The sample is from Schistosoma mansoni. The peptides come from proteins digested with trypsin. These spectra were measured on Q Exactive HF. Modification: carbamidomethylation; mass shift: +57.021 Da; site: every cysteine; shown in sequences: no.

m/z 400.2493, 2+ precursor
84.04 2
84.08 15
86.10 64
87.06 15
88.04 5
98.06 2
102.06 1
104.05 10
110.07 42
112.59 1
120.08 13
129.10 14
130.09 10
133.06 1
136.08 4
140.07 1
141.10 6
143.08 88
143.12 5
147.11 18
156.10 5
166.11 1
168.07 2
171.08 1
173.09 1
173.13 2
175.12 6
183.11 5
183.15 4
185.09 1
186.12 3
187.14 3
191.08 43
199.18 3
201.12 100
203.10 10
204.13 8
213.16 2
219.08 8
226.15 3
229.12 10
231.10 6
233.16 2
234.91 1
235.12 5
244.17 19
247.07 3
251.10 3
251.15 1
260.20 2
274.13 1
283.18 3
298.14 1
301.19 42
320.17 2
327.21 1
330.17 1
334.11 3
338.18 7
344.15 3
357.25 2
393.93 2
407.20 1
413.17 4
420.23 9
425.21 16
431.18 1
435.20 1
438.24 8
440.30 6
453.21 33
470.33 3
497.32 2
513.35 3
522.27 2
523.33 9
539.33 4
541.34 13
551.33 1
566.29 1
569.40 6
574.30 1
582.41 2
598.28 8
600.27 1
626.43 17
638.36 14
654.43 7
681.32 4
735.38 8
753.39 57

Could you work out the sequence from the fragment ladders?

With m/z 400.2493 and charge 2+, the precursor has a neutral mass of 798.484 Da.

Take water plus a proton (19.018) as the start and read the y series from the C-terminus:
y1 147.11: +128.09 = K
y2 244.17: +97.06 = P
y3 357.25: +113.08 = L/I
y4 470.33: +113.08 = L/I
y5 569.40: +99.07 = V
From: last y ion; to: whole peptide (MH+); difference: 230.09 = tentatively E + T, or M + V, order unknown

b ions read from the N-terminal end; the starting point is a proton (1.007):
b2 231.10: +230.09 = tentatively E + T, or M + V, order unknown
b3 330.17: +99.07 = V

What the steps support is <gap 230.09>VLLPK; they leave the rest open. I and L are not distinguished.

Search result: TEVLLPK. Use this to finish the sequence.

230.09 Da is TE, whose residues add up to 230.090.
Total: 798.485 Da calculated, 798.484 Da from the precursor.

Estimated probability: 98%
Assignments: imm(E-H2O) (84.04), imm(K-NH3) (84.08), imm(L/I) (86.10), imm(E) (102.06), y1-H2O (129.10), y1-NH3 (130.09), y1 (147.11), a2 (203.10), y2-H2O (226.15), b2 (231.10), y2 (244.17), b3 (330.17), y3 (357.25), y4 (470.33), y5 (569.40)
Looks chimeric with: SMDIDSLHPGK, charge 3, m/z 400.53; its peaks: y2 (204.13), b2 (219.08), y3 (301.19), b3 (334.11), y4 (438.24), y5 (551.33), y6 (638.36), y7 (753.39)